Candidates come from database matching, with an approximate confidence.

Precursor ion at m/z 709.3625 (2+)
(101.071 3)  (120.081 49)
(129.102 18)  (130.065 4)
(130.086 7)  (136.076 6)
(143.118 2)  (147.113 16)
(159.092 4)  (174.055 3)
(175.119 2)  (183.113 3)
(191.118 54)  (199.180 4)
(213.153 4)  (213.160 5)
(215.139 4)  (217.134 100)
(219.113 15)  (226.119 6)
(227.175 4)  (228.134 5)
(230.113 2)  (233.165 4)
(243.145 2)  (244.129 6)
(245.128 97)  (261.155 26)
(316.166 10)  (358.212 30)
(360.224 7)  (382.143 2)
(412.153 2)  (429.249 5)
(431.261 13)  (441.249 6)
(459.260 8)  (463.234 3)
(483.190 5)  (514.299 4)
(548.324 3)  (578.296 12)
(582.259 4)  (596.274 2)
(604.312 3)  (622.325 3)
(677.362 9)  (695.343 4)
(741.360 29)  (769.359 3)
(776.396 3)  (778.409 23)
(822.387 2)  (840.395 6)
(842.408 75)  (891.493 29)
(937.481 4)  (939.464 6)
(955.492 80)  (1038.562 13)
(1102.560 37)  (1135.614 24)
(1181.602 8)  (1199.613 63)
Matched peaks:
* 147.113 = y1 +K
* 261.155 = y2 +N
* 360.224 = y3 +V
* 431.261 = y4 +A
* 578.296 = y5 +M[+15.9949]
* 741.360 = y6 +Y
* 842.408 = y7 +T
* 955.492 = y8 +L
* 1102.560 = y9 +F
* 1199.613 = y10 +P
* 219.113 = b2 +AF
* 316.166 = b3 +P
* 463.234 = b4 +F
* 677.362 = b6 +LT
* 129.102 = y1-H2O
* 130.086 = y1-NH3
* 243.145 = y2-H2O
* 244.129 = y2-NH3
* 514.299 = y5-CH4SO
* 778.409 = y7-CH4SO
* 891.493 = y8-CH4SO
* 937.481 = y8-H2O
* 1038.562 = y9-CH4SO
* 1135.614 = y10-CH4SO
* 1181.602 = y10-H2O
* 191.118 = a2
* 215.139 = int(LT)
* 217.134 = int(FP-CO)
* 245.128 = int(FP)
* 358.212 = int(PFL)
* 382.143 = int(YM[+15.9949]A)
* 412.153 = int(TYM[+15.9949])
* 459.260 = int(PFLT)
* 483.190 = int(TYM[+15.9949]A)
* 622.325 = int(PFLTY)
* 769.359 = int(PFLTYM[+15.9949])
* 120.081 = imm(F)
* 136.076 = imm(Y)
Peptide: AFPFLTYM[+15.9949]AVNK
Posterior probability: 0.99
Elemental formula: C68H100N14O17S | Monoisotopic mass: 1416.7112 Da | Error: -0.5 ppm | Bond coverage: 10 of 11 | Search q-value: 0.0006 | Observed mass: 1416.710 Da

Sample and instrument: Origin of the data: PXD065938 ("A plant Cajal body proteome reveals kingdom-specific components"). Sample origin: Nicotiana benthamiana. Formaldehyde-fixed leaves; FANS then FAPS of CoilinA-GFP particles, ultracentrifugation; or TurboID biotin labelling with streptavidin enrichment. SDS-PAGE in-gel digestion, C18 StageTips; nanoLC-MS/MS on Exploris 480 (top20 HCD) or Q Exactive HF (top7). Sample conditions: material: leaf; extract: streptavidin-enriched biotinylated proteins; treatment: biotin labelling; method: Q Exactive HF, top7; pooled peak list. The proteins had been digested by trypsin. Fragment peaks have been charge-reduced to 1+ wherever their charge could be determined.